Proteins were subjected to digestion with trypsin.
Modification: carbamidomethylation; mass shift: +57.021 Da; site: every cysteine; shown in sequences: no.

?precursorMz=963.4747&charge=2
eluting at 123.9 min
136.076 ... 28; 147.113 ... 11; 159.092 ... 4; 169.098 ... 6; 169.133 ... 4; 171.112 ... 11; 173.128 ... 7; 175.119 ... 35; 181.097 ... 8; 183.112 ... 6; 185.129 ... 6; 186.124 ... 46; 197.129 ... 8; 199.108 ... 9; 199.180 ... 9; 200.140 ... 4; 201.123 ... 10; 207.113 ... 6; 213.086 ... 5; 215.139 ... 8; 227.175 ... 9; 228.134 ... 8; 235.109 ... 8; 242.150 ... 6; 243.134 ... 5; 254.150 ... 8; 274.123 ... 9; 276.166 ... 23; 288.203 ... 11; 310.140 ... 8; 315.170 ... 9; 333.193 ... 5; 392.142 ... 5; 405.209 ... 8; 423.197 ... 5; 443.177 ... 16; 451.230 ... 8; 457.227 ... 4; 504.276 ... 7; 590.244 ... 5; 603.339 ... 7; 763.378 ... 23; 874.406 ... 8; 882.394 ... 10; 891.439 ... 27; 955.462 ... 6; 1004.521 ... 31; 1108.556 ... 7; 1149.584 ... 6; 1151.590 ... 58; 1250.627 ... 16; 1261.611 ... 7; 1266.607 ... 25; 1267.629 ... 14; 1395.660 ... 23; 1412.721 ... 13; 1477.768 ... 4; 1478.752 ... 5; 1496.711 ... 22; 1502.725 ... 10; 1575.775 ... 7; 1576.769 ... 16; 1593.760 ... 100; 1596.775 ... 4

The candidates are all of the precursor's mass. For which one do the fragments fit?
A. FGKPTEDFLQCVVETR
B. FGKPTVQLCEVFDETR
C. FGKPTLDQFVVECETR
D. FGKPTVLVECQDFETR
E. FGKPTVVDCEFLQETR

Option: A; peptide: FGKPTEDFLQCVVETR.

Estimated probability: 99%
Peaks accounted for:
ion	m/z
int PT-CO	171.112
y1	175.119
int PT-H2O	181.097
int GK	186.124
int PT	199.108
int LQ	242.150
y2	276.166
b3	333.193
int EDF	392.142
y3	405.209
int PTED	443.177
y4	504.276
int PTEDF	590.244
y6	763.378
y7-NH3	874.406
y7	891.439
y8	1004.521
y9	1151.590
y10	1266.607
y11	1395.660
y12	1496.711
y13	1593.760